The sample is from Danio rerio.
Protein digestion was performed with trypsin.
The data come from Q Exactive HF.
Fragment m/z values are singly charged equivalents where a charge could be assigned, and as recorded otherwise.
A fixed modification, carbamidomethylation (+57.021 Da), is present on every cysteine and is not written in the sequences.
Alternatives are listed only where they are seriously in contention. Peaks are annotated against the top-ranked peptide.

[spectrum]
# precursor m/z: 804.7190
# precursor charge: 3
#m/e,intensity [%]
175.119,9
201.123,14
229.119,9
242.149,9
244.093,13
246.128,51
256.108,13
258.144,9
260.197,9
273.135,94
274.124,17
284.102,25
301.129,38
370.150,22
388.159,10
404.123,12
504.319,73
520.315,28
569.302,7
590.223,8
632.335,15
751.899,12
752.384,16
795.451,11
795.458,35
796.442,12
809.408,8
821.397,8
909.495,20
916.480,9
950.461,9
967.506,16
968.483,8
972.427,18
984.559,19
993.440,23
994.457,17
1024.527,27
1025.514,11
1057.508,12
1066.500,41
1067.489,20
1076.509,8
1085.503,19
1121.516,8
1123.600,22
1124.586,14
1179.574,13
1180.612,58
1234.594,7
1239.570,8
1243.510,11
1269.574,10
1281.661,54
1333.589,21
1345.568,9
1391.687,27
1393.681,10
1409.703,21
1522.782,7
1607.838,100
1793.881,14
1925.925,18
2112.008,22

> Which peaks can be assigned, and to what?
[(260.197, "y2"), (504.319, "y4"), (795.451, "y7"), (909.495, "y8"), (1024.527, "y9"), (1123.600, "y10"), (1180.612, "y11"), (1281.661, "y12"), (1409.703, "y13"), (1522.782, "y14"), (1925.925, "y17"), (2112.008, "y19"), (301.129, "b2"), (388.159, "b3"), (632.335, "y12-H2O++"), (1793.881, "y16-NH3"), (284.102, "b2-NH3"), (370.150, "b3-H2O"), (273.135, "a2"), (242.149, "int IQ"), (244.093, "int DQ"), (246.128, "int CI-CO"), (258.144, "int TGV"), (274.124, "int CI"), (404.123, "int DQC")]

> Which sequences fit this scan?
NWSVDQCIQTGVDNPGHPFIK - high, 99%

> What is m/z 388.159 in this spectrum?
m/z 388.159 is labelled b3, which refers to the first 3 residues (NWS), charge 1+.

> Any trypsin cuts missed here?
No missed sites.

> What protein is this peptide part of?
Creatine kinase S-type, mitochondrial isoform X2 (ckmt2b, A0AC58JL81), residues 79 to 99.

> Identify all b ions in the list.
b2 and b3.